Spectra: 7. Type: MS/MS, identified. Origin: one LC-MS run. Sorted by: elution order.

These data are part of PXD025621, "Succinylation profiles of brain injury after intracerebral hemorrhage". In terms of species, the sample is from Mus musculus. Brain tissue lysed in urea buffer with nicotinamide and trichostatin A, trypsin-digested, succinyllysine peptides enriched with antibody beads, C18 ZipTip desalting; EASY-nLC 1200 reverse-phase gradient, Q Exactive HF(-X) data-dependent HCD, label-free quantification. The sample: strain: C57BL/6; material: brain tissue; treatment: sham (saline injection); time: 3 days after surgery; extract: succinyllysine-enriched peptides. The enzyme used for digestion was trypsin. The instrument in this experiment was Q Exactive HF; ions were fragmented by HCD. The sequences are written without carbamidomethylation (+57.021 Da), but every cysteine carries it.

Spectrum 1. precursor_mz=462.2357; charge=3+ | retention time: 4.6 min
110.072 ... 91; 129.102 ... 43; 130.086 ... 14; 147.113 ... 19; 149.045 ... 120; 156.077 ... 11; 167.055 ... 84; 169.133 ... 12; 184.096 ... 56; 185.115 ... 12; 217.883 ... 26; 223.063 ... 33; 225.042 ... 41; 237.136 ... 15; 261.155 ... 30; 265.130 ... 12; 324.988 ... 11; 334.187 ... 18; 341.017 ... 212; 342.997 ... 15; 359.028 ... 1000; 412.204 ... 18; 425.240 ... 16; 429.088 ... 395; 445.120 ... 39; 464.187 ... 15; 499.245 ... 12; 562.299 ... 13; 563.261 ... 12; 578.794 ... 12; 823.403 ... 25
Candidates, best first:
- K[+100.0160]PVHPNDHVNK, probability 90%
Modifications: succinylation on K1
Stretches of unproven order: P2-V3, P5-V9
Marked peaks:
110.072 ... 91 H immonium; 129.102 ... 43 y1-H2O; 130.086 ... 14 y1-NH3; 147.113 ... 19 y1; 149.045 ... 120 ?; 156.077 ... 11 ?; 167.055 ... 84 ?; 169.133 ... 12 ?; 184.096 ... 56 ?; 185.115 ... 12 ?; 217.883 ... 26 ?; 223.063 ... 33 ?; 225.042 ... 41 ?; 237.136 ... 15 ?; 261.155 ... 30 y2; 265.130 ... 12 ?; 324.988 ... 11 ?; 334.187 ... 18 ?; 341.017 ... 212 ?; 342.997 ... 15 ?; 359.028 ... 1000 ?; 412.204 ... 18 y7(2+); 425.240 ... 16 b3; 429.088 ... 395 ?; 445.120 ... 39 ?; 464.187 ... 15 ?; 499.245 ... 12 ?; 562.299 ... 13 b4; 563.261 ... 12 ?; 578.794 ... 12 y10(2+); 823.403 ... 25 y7

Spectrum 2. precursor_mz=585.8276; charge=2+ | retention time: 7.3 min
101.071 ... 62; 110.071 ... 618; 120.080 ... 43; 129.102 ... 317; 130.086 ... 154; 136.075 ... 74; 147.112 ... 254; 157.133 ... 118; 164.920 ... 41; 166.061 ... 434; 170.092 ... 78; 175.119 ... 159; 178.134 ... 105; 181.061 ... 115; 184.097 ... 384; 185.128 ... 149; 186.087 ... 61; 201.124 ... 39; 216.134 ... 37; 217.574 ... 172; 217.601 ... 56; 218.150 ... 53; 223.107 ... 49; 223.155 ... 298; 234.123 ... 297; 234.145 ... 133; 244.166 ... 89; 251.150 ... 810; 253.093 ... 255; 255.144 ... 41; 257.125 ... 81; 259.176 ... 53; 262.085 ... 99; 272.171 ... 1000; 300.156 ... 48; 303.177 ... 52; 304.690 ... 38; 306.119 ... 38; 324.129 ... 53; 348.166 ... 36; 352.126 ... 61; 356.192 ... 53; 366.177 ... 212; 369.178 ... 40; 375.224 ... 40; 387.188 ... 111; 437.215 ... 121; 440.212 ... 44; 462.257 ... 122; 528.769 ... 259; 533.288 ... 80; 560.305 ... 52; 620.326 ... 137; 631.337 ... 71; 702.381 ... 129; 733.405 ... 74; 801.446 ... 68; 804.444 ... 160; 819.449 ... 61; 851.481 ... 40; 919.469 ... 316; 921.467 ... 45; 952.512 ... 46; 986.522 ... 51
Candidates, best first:
- IAGQVAAANK[+100.0160]K, probability 90%
Modifications: succinylation on K10
Stretches of unproven order: I1-A2, G3-Q4, A8-N9
Marked peaks:
101.071 ... 62 Q immonium; 110.071 ... 618 ?; 120.080 ... 43 ?; 129.102 ... 317 y1-H2O; 130.086 ... 154 y1-NH3; 136.075 ... 74 ?; 147.112 ... 254 y1; 157.133 ... 118 a2; 164.920 ... 41 ?; 166.061 ... 434 ?; 170.092 ... 78 ?; 175.119 ... 159 ?; 178.134 ... 105 ?; 181.061 ... 115 ?; 184.097 ... 384 ?; 185.128 ... 149 b2; 186.087 ... 61 ?; 201.124 ... 39 ?; 216.134 ... 37 ?; 217.574 ... 172 ?; 217.601 ... 56 ?; 218.150 ... 53 ?; 223.107 ... 49 ?; 223.155 ... 298 ?; 234.123 ... 297 ?; 234.145 ... 133 ?; 244.166 ... 89 ?; 251.150 ... 810 ?; 253.093 ... 255 ?; 255.144 ... 41 ?; 257.125 ... 81 ?; 259.176 ... 53 ?; 262.085 ... 99 ?; 272.171 ... 1000 ?; 300.156 ... 48 ?; 303.177 ... 52 ?; 304.690 ... 38 ?; 306.119 ... 38 ?; 324.129 ... 53 ?; 348.166 ... 36 ?; 352.126 ... 61 ?; 356.192 ... 53 ?; 366.177 ... 212 ?; 369.178 ... 40 ?; 375.224 ... 40 y2; 387.188 ... 111 ?; 437.215 ... 121 ?; 440.212 ... 44 ?; 462.257 ... 122 ?; 528.769 ... 259 ?; 533.288 ... 80 ?; 560.305 ... 52 y4; 620.326 ... 137 ?; 631.337 ... 71 y5; 702.381 ... 129 y6; 733.405 ... 74 ?; 801.446 ... 68 y7; 804.444 ... 160 ?; 819.449 ... 61 ?; 851.481 ... 40 ?; 919.469 ... 316 ?; 921.467 ... 45 ?; 952.512 ... 46 ?; 986.522 ... 51 y9

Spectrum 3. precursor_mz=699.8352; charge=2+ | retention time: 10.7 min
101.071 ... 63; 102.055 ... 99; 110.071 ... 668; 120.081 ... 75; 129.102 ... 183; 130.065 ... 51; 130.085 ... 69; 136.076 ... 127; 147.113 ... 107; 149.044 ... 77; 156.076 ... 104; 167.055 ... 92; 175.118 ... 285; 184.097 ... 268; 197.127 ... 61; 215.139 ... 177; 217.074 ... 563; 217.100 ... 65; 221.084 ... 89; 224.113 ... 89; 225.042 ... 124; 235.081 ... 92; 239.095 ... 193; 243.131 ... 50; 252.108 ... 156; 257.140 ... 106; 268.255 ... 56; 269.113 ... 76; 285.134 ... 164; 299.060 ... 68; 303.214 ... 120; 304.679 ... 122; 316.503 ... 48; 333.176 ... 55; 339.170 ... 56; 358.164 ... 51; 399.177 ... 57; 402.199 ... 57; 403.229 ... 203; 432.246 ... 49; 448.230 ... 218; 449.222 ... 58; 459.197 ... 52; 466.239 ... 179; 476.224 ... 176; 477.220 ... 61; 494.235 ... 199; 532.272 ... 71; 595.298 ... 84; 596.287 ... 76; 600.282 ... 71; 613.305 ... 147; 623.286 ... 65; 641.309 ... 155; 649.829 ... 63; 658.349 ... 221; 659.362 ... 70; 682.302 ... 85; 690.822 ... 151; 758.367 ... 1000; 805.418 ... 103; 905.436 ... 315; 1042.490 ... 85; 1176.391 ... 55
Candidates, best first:
- ELNHFPEEK[+100.0160]R, probability 99%
Modifications: succinylation on K9
Stretches of unproven order: E1-L2, P6-E7
Marked peaks:
101.071 ... 63 ?; 102.055 ... 99 a1; 110.071 ... 668 H immonium; 120.081 ... 75 F immonium; 129.102 ... 183 ?; 130.065 ... 51 ?; 130.085 ... 69 ?; 136.076 ... 127 ?; 147.113 ... 107 ?; 149.044 ... 77 ?; 156.076 ... 104 ?; 167.055 ... 92 ?; 175.118 ... 285 y1; 184.097 ... 268 ?; 197.127 ... 61 ?; 215.139 ... 177 a2; 217.074 ... 563 ?; 217.100 ... 65 ?; 221.084 ... 89 ?; 224.113 ... 89 int NH-CO; 225.042 ... 124 ?; 235.081 ... 92 ?; 239.095 ... 193 ?; 243.131 ... 50 b2; 252.108 ... 156 int NH; 257.140 ... 106 int HF-CO; 268.255 ... 56 ?; 269.113 ... 76 ?; 285.134 ... 164 int HF; 299.060 ... 68 ?; 303.214 ... 120 ?; 304.679 ... 122 ?; 316.503 ... 48 ?; 333.176 ... 55 ?; 339.170 ... 56 b3-H2O; 358.164 ... 51 ?; 399.177 ... 57 int NHF; 402.199 ... 57 ?; 403.229 ... 203 y2; 432.246 ... 49 ?; 448.230 ... 218 ?; 449.222 ... 58 ?; 459.197 ... 52 ?; 466.239 ... 179 a4; 476.224 ... 176 b4-H2O; 477.220 ... 61 ?; 494.235 ... 199 b4; 532.272 ... 71 y3; 595.298 ... 84 ?; 596.287 ... 76 ?; 600.282 ... 71 ?; 613.305 ... 147 a5; 623.286 ... 65 b5-H2O; 641.309 ... 155 b5; 649.829 ... 63 ?; 658.349 ... 221 ?; 659.362 ... 70 ?; 682.302 ... 85 ?; 690.822 ... 151 precursor-H2O(2+); 758.367 ... 1000 y5; 805.418 ... 103 ?; 905.436 ... 315 y6; 1042.490 ... 85 y7; 1176.391 ... 55 ?

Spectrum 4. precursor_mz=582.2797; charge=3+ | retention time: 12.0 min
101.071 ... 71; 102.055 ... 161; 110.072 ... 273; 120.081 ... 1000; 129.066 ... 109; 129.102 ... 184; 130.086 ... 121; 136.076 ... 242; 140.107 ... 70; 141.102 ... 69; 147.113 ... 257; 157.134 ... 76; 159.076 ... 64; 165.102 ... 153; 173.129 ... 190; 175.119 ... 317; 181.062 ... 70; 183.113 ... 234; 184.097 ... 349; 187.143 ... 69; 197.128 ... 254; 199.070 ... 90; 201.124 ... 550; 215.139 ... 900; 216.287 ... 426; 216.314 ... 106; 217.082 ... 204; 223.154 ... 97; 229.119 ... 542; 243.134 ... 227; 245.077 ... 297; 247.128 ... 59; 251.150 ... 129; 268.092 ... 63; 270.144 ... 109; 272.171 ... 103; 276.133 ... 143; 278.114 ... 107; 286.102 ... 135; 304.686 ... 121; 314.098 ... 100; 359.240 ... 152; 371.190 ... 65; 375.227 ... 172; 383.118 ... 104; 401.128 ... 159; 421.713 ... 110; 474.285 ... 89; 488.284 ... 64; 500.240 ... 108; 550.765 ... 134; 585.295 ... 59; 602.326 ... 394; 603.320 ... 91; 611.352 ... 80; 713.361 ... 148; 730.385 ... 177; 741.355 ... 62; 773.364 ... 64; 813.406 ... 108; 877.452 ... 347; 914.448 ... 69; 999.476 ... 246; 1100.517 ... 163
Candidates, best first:
- IDESSLTGESDHVK[+100.0160]K, probability 99%
Modifications: succinylation on K14
Stretches of unproven order: I1-D2, E3-L6, G8-E9, S10-D11, H12-V13
Marked peaks:
101.071 ... 71 ?; 102.055 ... 161 E immonium; 110.072 ... 273 H immonium; 120.081 ... 1000 ?; 129.066 ... 109 ?; 129.102 ... 184 y1-H2O; 130.086 ... 121 y1-NH3; 136.076 ... 242 ?; 140.107 ... 70 ?; 141.102 ... 69 ?; 147.113 ... 257 y1; 157.134 ... 76 ?; 159.076 ... 64 ?; 165.102 ... 153 ?; 173.129 ... 190 ?; 175.119 ... 317 ?; 181.062 ... 70 ?; 183.113 ... 234 ?; 184.097 ... 349 ?; 187.143 ... 69 ?; 197.128 ... 254 ?; 199.070 ... 90 ?; 201.124 ... 550 a2; 215.139 ... 900 ?; 216.287 ... 426 ?; 216.314 ... 106 ?; 217.082 ... 204 ?; 223.154 ... 97 ?; 229.119 ... 542 b2; 243.134 ... 227 ?; 245.077 ... 297 ?; 247.128 ... 59 ?; 251.150 ... 129 ?; 268.092 ... 63 ?; 270.144 ... 109 ?; 272.171 ... 103 ?; 276.133 ... 143 ?; 278.114 ... 107 ?; 286.102 ... 135 ?; 304.686 ... 121 ?; 314.098 ... 100 ?; 359.240 ... 152 ?; 371.190 ... 65 ?; 375.227 ... 172 y2; 383.118 ... 104 ?; 401.128 ... 159 ?; 421.713 ... 110 ?; 474.285 ... 89 ?; 488.284 ... 64 ?; 500.240 ... 108 y8(2+); 550.765 ... 134 y9(2+); 585.295 ... 59 ?; 602.326 ... 394 ?; 603.320 ... 91 ?; 611.352 ... 80 y4; 713.361 ... 148 ?; 730.385 ... 177 ?; 741.355 ... 62 ?; 773.364 ... 64 ?; 813.406 ... 108 y6; 877.452 ... 347 ?; 914.448 ... 69 ?; 999.476 ... 246 y8; 1100.517 ... 163 y9

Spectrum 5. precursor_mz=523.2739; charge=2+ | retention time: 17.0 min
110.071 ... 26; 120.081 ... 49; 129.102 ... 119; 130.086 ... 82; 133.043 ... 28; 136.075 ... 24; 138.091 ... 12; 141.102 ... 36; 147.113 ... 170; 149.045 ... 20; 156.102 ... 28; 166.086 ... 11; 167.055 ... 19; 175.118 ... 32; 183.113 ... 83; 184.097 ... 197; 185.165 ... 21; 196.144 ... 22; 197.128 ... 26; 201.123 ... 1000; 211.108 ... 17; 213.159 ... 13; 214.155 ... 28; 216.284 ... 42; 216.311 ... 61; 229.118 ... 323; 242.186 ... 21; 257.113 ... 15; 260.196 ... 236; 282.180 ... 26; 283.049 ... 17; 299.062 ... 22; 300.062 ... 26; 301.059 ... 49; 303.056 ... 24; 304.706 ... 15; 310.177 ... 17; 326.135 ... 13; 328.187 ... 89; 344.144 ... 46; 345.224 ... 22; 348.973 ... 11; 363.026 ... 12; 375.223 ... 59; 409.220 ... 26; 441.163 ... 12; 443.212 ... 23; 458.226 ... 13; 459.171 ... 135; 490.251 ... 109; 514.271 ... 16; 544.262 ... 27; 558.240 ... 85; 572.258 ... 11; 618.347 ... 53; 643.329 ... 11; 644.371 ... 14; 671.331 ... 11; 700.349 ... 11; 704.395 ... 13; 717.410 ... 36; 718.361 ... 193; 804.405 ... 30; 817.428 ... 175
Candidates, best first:
- DLVK[+100.0160]DDIK, probability 99%
Modifications: succinylation on K4
Stretches of unproven order: D1-L2
Marked peaks:
110.071 ... 26 ?; 120.081 ... 49 ?; 129.102 ... 119 y1-H2O; 130.086 ... 82 y1-NH3; 133.043 ... 28 ?; 136.075 ... 24 ?; 138.091 ... 12 ?; 141.102 ... 36 ?; 147.113 ... 170 y1; 149.045 ... 20 ?; 156.102 ... 28 ?; 166.086 ... 11 ?; 167.055 ... 19 ?; 175.118 ... 32 ?; 183.113 ... 83 ?; 184.097 ... 197 ?; 185.165 ... 21 int LV-CO; 196.144 ... 22 ?; 197.128 ... 26 ?; 201.123 ... 1000 a2; 211.108 ... 17 b2-H2O; 213.159 ... 13 int LV; 214.155 ... 28 ?; 216.284 ... 42 ?; 216.311 ... 61 ?; 229.118 ... 323 b2; 242.186 ... 21 y2-H2O; 257.113 ... 15 ?; 260.196 ... 236 y2; 282.180 ... 26 ?; 283.049 ... 17 ?; 299.062 ... 22 ?; 300.062 ... 26 ?; 301.059 ... 49 ?; 303.056 ... 24 ?; 304.706 ... 15 ?; 310.177 ... 17 b3-H2O; 326.135 ... 13 ?; 328.187 ... 89 b3; 344.144 ... 46 int K[+100.0160]D; 345.224 ... 22 ?; 348.973 ... 11 ?; 363.026 ... 12 ?; 375.223 ... 59 y3; 409.220 ... 26 y6(2+); 441.163 ... 12 ?; 443.212 ... 23 int VK[+100.0160]D; 458.226 ... 13 ?; 459.171 ... 135 int K[+100.0160]DD; 490.251 ... 109 y4; 514.271 ... 16 precursor-H2O(2+); 544.262 ... 27 ?; 558.240 ... 85 int VK[+100.0160]DD; 572.258 ... 11 int K[+100.0160]DDI; 618.347 ... 53 ?; 643.329 ... 11 ?; 644.371 ... 14 ?; 671.331 ... 11 ?; 700.349 ... 11 y5-H2O; 704.395 ... 13 ?; 717.410 ... 36 ?; 718.361 ... 193 y5; 804.405 ... 30 ?; 817.428 ... 175 y6

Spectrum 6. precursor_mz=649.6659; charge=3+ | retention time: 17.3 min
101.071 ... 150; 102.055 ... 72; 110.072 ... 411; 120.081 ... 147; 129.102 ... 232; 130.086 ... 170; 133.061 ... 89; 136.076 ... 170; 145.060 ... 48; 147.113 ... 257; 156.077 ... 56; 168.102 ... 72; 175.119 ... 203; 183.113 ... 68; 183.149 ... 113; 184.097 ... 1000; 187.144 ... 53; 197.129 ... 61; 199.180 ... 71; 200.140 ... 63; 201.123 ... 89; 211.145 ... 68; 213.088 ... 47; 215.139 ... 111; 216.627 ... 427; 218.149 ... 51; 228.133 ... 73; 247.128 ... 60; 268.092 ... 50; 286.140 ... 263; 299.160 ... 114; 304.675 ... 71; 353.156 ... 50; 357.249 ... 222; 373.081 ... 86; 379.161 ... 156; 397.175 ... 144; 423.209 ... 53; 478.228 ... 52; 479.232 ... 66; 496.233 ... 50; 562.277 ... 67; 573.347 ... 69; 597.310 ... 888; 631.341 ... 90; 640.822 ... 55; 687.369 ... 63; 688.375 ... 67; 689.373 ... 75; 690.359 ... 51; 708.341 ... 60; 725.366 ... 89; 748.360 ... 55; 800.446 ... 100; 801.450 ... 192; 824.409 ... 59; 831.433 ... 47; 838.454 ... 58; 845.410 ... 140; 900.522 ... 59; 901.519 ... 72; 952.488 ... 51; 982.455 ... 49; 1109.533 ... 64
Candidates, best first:
- GK[+100.0160]LTNHMINLQPSHTR, probability 90%
Modifications: succinylation on K2
Stretches of unproven order: G1-K2, L3-I8, P12-T15
Marked peaks:
101.071 ... 150 Q immonium; 102.055 ... 72 ?; 110.072 ... 411 H immonium; 120.081 ... 147 ?; 129.102 ... 232 ?; 130.086 ... 170 ?; 133.061 ... 89 ?; 136.076 ... 170 ?; 145.060 ... 48 ?; 147.113 ... 257 ?; 156.077 ... 56 ?; 168.102 ... 72 ?; 175.119 ... 203 y1; 183.113 ... 68 ?; 183.149 ... 113 ?; 184.097 ... 1000 ?; 187.144 ... 53 ?; 197.129 ... 61 ?; 199.180 ... 71 ?; 200.140 ... 63 ?; 201.123 ... 89 ?; 211.145 ... 68 ?; 213.088 ... 47 ?; 215.139 ... 111 ?; 216.627 ... 427 ?; 218.149 ... 51 ?; 228.133 ... 73 ?; 247.128 ... 60 ?; 268.092 ... 50 ?; 286.140 ... 263 b2; 299.160 ... 114 y5(2+); 304.675 ... 71 ?; 353.156 ... 50 int TNH; 357.249 ... 222 ?; 373.081 ... 86 ?; 379.161 ... 156 ?; 397.175 ... 144 ?; 423.209 ... 53 ?; 478.228 ... 52 ?; 479.232 ... 66 ?; 496.233 ... 50 int NHMI; 562.277 ... 67 ?; 573.347 ... 69 ?; 597.310 ... 888 y5; 631.341 ... 90 ?; 640.822 ... 55 ?; 687.369 ... 63 ?; 688.375 ... 67 ?; 689.373 ... 75 ?; 690.359 ... 51 ?; 708.341 ... 60 y6-NH3; 725.366 ... 89 y6; 748.360 ... 55 ?; 800.446 ... 100 ?; 801.450 ... 192 ?; 824.409 ... 59 ?; 831.433 ... 47 y14(2+); 838.454 ... 58 y7; 845.410 ... 140 ?; 900.522 ... 59 ?; 901.519 ... 72 ?; 952.488 ... 51 y8; 982.455 ... 49 ?; 1109.533 ... 64 b9

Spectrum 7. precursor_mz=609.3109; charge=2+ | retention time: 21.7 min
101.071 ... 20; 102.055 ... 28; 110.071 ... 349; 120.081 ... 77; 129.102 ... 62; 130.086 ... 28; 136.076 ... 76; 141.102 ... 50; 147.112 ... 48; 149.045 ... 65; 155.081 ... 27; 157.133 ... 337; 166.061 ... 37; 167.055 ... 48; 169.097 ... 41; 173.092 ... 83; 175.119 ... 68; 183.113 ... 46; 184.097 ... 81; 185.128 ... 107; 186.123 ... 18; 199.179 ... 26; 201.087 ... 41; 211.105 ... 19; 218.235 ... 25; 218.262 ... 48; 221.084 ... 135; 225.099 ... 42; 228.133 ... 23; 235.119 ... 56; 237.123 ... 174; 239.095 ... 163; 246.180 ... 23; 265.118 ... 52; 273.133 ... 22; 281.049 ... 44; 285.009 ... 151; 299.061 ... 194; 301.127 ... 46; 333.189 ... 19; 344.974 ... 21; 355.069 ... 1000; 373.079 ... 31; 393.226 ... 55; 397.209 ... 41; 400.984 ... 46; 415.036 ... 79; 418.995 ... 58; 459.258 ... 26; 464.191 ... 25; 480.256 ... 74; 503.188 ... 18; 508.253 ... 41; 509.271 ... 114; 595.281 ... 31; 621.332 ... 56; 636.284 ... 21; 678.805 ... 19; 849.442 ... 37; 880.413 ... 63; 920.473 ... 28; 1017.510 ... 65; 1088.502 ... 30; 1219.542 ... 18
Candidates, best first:
- AEPAK[+100.0160]IDAFR, probability 90%
Modifications: succinylation on K5
Stretches of unproven order: A1-E2, A8-F9
Marked peaks:
101.071 ... 20 ?; 102.055 ... 28 E immonium; 110.071 ... 349 ?; 120.081 ... 77 F immonium; 129.102 ... 62 ?; 130.086 ... 28 ?; 136.076 ... 76 ?; 141.102 ... 50 ?; 147.112 ... 48 ?; 149.045 ... 65 ?; 155.081 ... 27 ?; 157.133 ... 337 ?; 166.061 ... 37 ?; 167.055 ... 48 ?; 169.097 ... 41 ?; 173.092 ... 83 a2; 175.119 ... 68 y1; 183.113 ... 46 ?; 184.097 ... 81 ?; 185.128 ... 107 ?; 186.123 ... 18 ?; 199.179 ... 26 ?; 201.087 ... 41 b2; 211.105 ... 19 ?; 218.235 ... 25 ?; 218.262 ... 48 ?; 221.084 ... 135 ?; 225.099 ... 42 ?; 228.133 ... 23 ?; 235.119 ... 56 ?; 237.123 ... 174 ?; 239.095 ... 163 ?; 246.180 ... 23 ?; 265.118 ... 52 ?; 273.133 ... 22 ?; 281.049 ... 44 ?; 285.009 ... 151 ?; 299.061 ... 194 ?; 301.127 ... 46 ?; 333.189 ... 19 ?; 344.974 ... 21 ?; 355.069 ... 1000 ?; 373.079 ... 31 ?; 393.226 ... 55 y3; 397.209 ... 41 ?; 400.984 ... 46 ?; 415.036 ... 79 ?; 418.995 ... 58 ?; 459.258 ... 26 ?; 464.191 ... 25 ?; 480.256 ... 74 ?; 503.188 ... 18 ?; 508.253 ... 41 y4; 509.271 ... 114 y8(2+); 595.281 ... 31 ?; 621.332 ... 56 y5; 636.284 ... 21 ?; 678.805 ... 19 ?; 849.442 ... 37 y6; 880.413 ... 63 ?; 920.473 ... 28 y7; 1017.510 ... 65 ?; 1088.502 ... 30 ?; 1219.542 ... 18 ?